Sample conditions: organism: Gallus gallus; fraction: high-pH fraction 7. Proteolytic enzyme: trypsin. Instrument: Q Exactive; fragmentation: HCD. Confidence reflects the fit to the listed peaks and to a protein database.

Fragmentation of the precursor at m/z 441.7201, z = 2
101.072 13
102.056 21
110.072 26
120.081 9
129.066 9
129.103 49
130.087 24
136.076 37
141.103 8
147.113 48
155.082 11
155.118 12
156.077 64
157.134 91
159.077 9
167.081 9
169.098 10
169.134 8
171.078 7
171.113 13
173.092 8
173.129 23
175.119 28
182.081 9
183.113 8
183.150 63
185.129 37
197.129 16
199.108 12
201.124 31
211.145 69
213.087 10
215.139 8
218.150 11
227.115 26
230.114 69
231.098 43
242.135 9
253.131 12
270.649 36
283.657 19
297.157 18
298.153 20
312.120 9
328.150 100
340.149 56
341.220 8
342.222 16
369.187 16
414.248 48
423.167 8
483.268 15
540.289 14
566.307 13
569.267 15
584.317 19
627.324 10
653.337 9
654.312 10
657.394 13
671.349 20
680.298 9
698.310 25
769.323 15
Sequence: ALEEAAAAH
Match confidence: firm, 99%
Modifications: none | Precursor mass error: +1.5 ppm | Explained intensity: 23% | Bond coverage: 6 of 8 | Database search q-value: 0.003 | Source protein: NF-kappa-B essential modulator (IKBKG, A0A8V0WZH6) | Precursor neutral mass: 881.426 Da
Fragment annotation: imm. E 102.056, imm. H 110.072, y1 156.077, a2 157.134, b2 185.129, y2 227.115, y3 298.153, y4 369.187, y6 569.267, y7-H2O 680.298, y7 698.310